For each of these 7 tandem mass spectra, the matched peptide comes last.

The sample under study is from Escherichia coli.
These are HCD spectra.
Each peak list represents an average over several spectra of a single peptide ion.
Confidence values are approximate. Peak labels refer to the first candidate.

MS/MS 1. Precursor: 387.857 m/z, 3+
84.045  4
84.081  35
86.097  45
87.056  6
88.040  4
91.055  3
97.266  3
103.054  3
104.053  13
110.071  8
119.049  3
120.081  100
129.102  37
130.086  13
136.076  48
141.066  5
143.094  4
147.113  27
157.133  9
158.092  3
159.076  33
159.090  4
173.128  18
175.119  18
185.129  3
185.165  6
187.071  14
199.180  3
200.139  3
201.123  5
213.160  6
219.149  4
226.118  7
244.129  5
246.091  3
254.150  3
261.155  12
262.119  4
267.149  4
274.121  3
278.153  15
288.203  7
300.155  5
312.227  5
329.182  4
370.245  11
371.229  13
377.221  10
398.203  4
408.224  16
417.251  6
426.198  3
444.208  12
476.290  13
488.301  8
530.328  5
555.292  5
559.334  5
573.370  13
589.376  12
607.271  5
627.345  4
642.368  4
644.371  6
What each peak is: 120.081: Imm-F; 136.076: Imm-Y; 129.102: y1-H2O; 84.081: Imm-K-NH3; 147.113: y1; 408.224: y3; 278.153: y4^2+; 130.086: y1-NH3; 444.208: b4; 261.155: y2; 87.056: Imm-N; 244.129: y2-NH3; 555.292: y4; 607.271: b5; 329.182: b3; 88.040: Imm-D; 84.045: Imm-E-H2O; 200.139: b2; 426.198: b4-H2O
Best match: KAEDYFFNK, confident, 99%
Theoretical neutral mass: 1160.5502 Da
Share of listed intensity explained: 49%
Order not fixed by the main ion series: K1-A2

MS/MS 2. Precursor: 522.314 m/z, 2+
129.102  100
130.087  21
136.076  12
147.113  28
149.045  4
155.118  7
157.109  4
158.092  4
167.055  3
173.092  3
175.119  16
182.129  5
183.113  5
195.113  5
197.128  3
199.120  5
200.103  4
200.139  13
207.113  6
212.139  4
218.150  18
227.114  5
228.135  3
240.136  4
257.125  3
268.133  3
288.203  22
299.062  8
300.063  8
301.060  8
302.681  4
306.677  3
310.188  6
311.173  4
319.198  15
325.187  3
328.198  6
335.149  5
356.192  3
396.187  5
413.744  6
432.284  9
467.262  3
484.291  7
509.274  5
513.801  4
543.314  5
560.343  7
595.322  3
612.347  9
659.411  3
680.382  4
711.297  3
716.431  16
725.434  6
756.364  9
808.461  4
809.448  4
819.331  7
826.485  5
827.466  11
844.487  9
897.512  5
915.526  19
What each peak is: 129.102: y1-H2O; 147.113: y1; 130.087: y1-NH3; 915.526: y9; 218.150: y2; 716.431: y7; 319.198: y3; 200.139: b2; 827.466: y8-NH3; 844.487: y8; 612.347: b6; 432.284: y4; 484.291: b5; 560.343: y5; 310.188: b3-H2O; 413.744: b8^2+; 725.434: b7; 328.198: b3; 826.485: b8; 182.129: b2-H2O; 183.113: b2-NH3; 897.512: b9; 543.314: y5-NH3; 808.461: b8-H2O; 513.801: parent-NH3^2+; 200.103: internal-AQ; 311.173: b3-NH3; 809.448: b8-NH3; 595.322: b6-NH3; 356.192: internal-AQGV; 306.677: b6^2+; 659.411: y6; 228.135: internal-VQ; 173.092: internal-TA; 467.262: b5-NH3; 257.125: internal-AQG
Best match: KAQGVQLTAK, confident, 99%
Theoretical neutral mass: 1042.6135 Da
Share of listed intensity explained: 68%
Order not fixed by the main ion series: none

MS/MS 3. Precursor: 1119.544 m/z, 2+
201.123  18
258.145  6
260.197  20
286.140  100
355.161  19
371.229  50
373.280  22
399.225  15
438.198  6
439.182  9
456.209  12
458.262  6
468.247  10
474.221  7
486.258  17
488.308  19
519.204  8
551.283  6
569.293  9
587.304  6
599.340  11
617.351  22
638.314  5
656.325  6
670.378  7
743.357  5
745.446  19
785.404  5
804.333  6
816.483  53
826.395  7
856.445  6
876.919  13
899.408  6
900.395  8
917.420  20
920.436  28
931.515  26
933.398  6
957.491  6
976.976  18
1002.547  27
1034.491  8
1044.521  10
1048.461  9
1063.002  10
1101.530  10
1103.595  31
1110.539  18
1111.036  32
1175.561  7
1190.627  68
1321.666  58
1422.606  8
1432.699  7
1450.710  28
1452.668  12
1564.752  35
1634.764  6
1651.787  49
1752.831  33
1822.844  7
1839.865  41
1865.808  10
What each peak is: 286.140: b3; 1190.627: y11; 1321.666: y12; 816.483: y7; 371.229: a4; 1651.787: y15; 1839.865: y17; 1564.752: y14; 1752.831: y16; 1111.036: parent-NH3^2+; 1103.595: y10; 920.436: y17^2+; 1450.710: y13; 1002.547: y9; 931.515: y8; 617.351: y5; 373.280: y3; 260.197: y2; 917.420: b9; 488.308: y4; 745.446: y6; 976.976: y18^2+; 1110.539: parent-H2O^2+; 201.123: internal-IS; 486.258: b5; 399.225: b4; 876.919: y16^2+; 599.340: y5-H2O; 1063.002: y20^2+; 1865.808: b18; 468.247: b5-H2O; 1048.461: b10; 569.293: b6-H2O; 1422.606: b14; 1034.491: y19^2+; 900.395: b9-NH3; 826.395: y15^2+; 1822.844: y17-NH3; 1432.699: y13-H2O; 587.304: b6; 1634.764: y15-NH3; 458.262: a5; 656.325: b7-H2O; 899.408: b9-H2O; 933.398: b18^2+; 258.145: a3
Best match: IGDISTSNEMSTADAKEDLIK, confident, 99%
Theoretical neutral mass: 2237.0733 Da
Share of listed intensity explained: 87%
Order not fixed by the main ion series: I20-K21

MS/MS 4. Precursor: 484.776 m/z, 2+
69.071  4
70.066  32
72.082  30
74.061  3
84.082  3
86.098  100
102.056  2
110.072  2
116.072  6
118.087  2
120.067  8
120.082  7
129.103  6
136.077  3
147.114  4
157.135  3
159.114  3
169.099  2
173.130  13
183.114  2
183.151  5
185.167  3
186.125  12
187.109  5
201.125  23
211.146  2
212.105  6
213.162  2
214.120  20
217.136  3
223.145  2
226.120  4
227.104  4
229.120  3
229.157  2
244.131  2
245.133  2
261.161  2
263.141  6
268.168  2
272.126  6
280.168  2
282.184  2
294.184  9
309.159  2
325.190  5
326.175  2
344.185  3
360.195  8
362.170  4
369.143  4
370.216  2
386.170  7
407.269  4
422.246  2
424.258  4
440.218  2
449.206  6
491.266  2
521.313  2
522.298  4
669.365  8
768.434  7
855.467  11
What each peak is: 86.098: Imm-L/I; 72.082: Imm-V; 201.125: b2; 173.130: a2; 855.467: y7; 294.184: y2; 669.365: y5; 120.082: Imm-F; 768.434: y6; 449.206: internal-SVFD; 129.103: y1-H2O; 187.109: internal-SV; 362.170: internal-VFD; 407.269: y3; 147.114: y1; 522.298: y4; 229.120: internal-DI; 84.082: Imm-K-NH3; 159.114: internal-SV-CO; 183.114: b2-H2O; 169.099: internal-SV-H2O; 282.184: b3-H2O; 261.161: internal-IF
Best match: ISVFDIFK, confident, 99%
Theoretical neutral mass: 967.5379 Da
Share of listed intensity explained: 57%
Order not fixed by the main ion series: none

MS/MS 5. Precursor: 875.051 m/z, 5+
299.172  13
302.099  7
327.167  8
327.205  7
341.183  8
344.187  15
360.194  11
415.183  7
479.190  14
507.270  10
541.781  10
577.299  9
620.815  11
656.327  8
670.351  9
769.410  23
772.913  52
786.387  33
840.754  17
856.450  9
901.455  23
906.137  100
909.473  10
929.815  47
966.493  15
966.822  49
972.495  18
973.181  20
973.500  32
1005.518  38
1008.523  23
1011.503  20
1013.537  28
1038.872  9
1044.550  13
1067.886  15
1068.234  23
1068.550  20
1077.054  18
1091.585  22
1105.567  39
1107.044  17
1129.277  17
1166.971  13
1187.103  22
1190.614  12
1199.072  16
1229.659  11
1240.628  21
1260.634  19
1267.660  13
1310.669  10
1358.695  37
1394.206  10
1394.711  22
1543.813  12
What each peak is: 906.137: y24^3+; 929.815: y25^3+; 1105.567: y20^2+; 1005.518: y27^3+; 1358.695: y24^2+; 1013.537: b9; 769.410: b7; 1008.523: y18^2+; 1394.711: y25^2+ iso1; 1187.103: y21^2+; 1240.628: b12-H2O; 1068.550: y19-NH3^2+; 1260.634: y22^2+; 972.495: y26^3+; 1077.054: y19^2+; 840.754: y22^3+; 299.172: internal-VQA; 1394.206: y25^2+; 507.270: internal-PVFY; 856.450: y8; 656.327: b6; 302.099: internal-DEG; 415.183: internal-DEGL; 327.205: internal-VVQ
Best match: ILQDEGLMISASVVQAPVFYGHAQMVNFEALRPLAAEEAR, probable, 90%
Theoretical neutral mass: 4370.2191 Da
Share of listed intensity explained: 51%
Order not fixed by the main ion series: I1-G6, M8-I9, S10-V13, P17-V18, A23-R32, P33-R40

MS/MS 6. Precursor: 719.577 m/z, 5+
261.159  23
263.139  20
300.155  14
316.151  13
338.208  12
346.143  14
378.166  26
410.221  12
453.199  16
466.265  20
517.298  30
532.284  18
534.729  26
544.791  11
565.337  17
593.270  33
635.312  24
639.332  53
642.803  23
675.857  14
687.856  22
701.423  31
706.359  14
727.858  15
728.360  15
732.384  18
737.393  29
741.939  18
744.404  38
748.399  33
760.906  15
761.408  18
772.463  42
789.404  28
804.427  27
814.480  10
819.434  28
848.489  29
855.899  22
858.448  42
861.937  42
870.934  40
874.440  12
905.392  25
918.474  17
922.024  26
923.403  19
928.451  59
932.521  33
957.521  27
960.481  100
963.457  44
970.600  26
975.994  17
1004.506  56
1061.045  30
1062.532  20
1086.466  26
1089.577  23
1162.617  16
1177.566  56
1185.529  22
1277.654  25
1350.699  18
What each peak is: 960.481: y8; 1004.506: y18^2+; 639.332: b11^2+; 861.937: y15^2+; 593.270: b5; 932.521: b8; 748.399: y6; 1061.045: y19^2+; 737.393: b13^2+; 819.434: b7; 804.427: y14^2+; 1277.654: b11; 635.312: y5; 687.856: b12^2+; 263.139: internal-YV; 1350.699: y11; 532.284: b9^2+; 761.408: y13^2+ iso1; 975.994: y17^2+; 918.474: y16^2+; 1162.617: b10; 760.906: y13^2+; 706.359: b6; 346.143: internal-MVD; 675.857: y11^2+; 316.151: internal-IDS; 410.221: b7^2+; 544.791: y9^2+
Best match: KDHPDLLIMVDPVIGDIDSGIYVKPDLPEAYR, confident, 99%
Theoretical neutral mass: 3592.8487 Da
Share of listed intensity explained: 45%
Order not fixed by the main ion series: K1-D5, G20-I21, Y22-V23, P25-D26, P28-R32

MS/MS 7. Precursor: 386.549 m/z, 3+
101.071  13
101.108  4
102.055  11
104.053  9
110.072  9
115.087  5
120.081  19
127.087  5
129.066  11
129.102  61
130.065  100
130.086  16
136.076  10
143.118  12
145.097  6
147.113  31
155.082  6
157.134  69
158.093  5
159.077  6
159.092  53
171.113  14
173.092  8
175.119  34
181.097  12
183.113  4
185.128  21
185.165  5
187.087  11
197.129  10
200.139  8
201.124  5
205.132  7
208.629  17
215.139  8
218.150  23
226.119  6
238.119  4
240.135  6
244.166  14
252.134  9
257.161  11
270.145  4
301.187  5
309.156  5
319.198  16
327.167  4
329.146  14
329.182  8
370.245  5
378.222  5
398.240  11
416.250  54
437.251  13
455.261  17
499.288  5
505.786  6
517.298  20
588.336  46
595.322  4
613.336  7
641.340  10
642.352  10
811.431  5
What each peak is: 129.102: y1-H2O; 416.250: y4; 159.092: Imm-W; 147.113: y1; 218.150: y2; 517.298: y5; 120.081: b3-H2O^2+; 208.629: y4^2+; 455.261: b5; 130.086: y1-NH3; 319.198: y3; 437.251: b5-H2O; 257.161: b3; 398.240: y4-H2O; 641.340: b6; 252.134: internal-PTA-H2O; 200.139: b2; 226.119: internal-AGP; 240.135: b3-NH3; 499.288: y5-H2O; 201.124: y2-NH3; 301.187: y3-H2O; 270.145: internal-PTA; 327.167: internal-AGPT; 101.108: a1; 183.113: b2-NH3
Best match: KAGPTWTPTAK, confident, 99%
Theoretical neutral mass: 1156.6241 Da
Share of listed intensity explained: 45%
Order not fixed by the main ion series: K1-A2, P4-T5